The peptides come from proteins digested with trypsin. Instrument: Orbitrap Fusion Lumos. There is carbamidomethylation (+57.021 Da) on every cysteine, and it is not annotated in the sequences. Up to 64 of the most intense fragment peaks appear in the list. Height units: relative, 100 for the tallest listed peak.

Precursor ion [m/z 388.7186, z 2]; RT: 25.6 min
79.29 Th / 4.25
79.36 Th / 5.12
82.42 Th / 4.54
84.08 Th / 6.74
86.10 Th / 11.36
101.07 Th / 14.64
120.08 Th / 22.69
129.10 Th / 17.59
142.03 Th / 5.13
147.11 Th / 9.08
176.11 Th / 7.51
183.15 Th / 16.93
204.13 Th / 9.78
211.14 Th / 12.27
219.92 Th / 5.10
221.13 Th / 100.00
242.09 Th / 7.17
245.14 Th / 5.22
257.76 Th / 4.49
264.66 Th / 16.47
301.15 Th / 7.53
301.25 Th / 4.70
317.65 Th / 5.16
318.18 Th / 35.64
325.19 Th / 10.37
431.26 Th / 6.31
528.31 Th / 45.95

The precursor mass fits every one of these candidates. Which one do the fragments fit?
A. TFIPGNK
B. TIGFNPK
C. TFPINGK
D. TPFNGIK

Candidate C. The matched b and y ions number 4 for A, 1 for B, 6 for C and 2 for D.

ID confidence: secure
Labelled peaks:
- y1, 147.11
- y2, 204.13
- y3, 318.18
- y4, 431.26
- y5, 528.31
- y5++, 264.66
- y1-H2O, 129.10
- y3-NH3, 301.15
- a2, 221.13
- int. PI-CO, 183.15
- int. PI, 211.14
- int. PIN, 325.19
- immonium K-NH3, 84.08
- immonium L/I, 86.10
- immonium F, 120.08